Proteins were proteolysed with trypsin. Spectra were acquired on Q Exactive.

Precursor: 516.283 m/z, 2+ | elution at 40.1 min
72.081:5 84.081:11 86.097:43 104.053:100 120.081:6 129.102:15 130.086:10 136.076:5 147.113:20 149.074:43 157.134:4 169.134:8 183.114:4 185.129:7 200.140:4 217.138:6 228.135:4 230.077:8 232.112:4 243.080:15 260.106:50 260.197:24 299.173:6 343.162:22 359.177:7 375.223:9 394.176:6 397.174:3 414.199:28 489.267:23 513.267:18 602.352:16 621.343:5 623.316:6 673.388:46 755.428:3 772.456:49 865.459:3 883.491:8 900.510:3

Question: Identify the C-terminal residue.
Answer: K (lysine).

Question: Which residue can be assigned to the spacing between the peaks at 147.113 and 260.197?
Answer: Gap 113.084: leucine or isoleucine (L/I), residue mass 113.084.

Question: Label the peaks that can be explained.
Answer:
* 147.113 = y1 +K
* 260.197 = y2 +I
* 375.223 = y3 +D
* 489.267 = y4 +N
* 602.352 = y5 +I
* 673.388 = y6 +A
* 772.456 = y7 +V
* 900.510 = y8 +Q
* 260.106 = b2 +MQ
* 359.177 = b3 +V
* 129.102 = y1-H2O
* 130.086 = y1-NH3
* 755.428 = y7-NH3
* 883.491 = y8-NH3
* 243.080 = b2-NH3
* 232.112 = a2
* 157.134 = internal-AI-CO
* 185.129 = internal-AI
* 200.140 = internal-QV-CO
* 228.135 = internal-QV
* 230.077 = internal-ND
* 299.173 = internal-QVA
* 343.162 = internal-IND
* 414.199 = internal-AIND
* 72.081 = imm V
* 84.081 = imm K-NH3
* 86.097 = imm L/I
* 104.053 = imm M

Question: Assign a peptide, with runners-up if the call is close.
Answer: MQVAINDIK (prob. 99%)

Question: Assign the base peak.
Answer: Assignment for m/z 104.053: imm M, i.e. the immonium ion of methionine.

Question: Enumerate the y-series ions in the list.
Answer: y1, y2, y3, y4, y5, y6, y7 and y8.

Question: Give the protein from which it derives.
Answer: Chromosome partitioning protein ParB (FUT82_08495, A0A0B7GSB4, Treponema phagedenis), residues 1 to 9.

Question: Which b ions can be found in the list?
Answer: b2 and b3.